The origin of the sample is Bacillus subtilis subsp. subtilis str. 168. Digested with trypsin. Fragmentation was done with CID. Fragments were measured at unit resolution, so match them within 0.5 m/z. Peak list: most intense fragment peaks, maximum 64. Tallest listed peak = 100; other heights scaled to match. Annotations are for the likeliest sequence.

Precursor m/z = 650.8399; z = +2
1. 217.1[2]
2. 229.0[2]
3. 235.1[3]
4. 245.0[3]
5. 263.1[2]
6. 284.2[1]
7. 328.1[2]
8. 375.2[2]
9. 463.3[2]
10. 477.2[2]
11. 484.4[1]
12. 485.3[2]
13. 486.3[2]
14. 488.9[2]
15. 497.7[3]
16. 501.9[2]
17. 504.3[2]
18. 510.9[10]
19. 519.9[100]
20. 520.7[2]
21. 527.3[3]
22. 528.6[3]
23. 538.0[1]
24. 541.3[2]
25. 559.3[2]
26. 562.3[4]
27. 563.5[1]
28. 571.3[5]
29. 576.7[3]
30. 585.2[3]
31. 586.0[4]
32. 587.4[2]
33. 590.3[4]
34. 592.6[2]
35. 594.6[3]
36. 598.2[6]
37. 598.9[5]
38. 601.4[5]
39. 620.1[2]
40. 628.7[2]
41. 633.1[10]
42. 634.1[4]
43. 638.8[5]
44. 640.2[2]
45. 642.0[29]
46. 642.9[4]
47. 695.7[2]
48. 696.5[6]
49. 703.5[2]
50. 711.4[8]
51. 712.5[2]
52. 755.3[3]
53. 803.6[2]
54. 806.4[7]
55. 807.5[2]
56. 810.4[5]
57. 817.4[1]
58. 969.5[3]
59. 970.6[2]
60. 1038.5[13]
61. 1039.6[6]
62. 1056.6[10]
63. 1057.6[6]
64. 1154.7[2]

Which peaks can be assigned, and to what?
m/z 284.2: y2 +HK
m/z 527.3: y4 +QD
m/z 598.2: y5 +A
m/z 711.4: y6 +I
m/z 810.4: y7 +V
m/z 1038.5: y9 +PM
m/z 519.9: y9++
m/z 601.4: y10++ +Y
m/z 263.1: b2 +VY
m/z 590.3: b5 +PMV
m/z 510.9: y9-H2O++
m/z 235.1: a2
m/z 562.3: a5
m/z 642.0: precursor-H2O++
m/z 712.5: y6 M+1
m/z 1039.6: y9 M+1

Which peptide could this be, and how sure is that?
VYPMVIAQDHK
Match confidence: very strong
Other possibilities: none close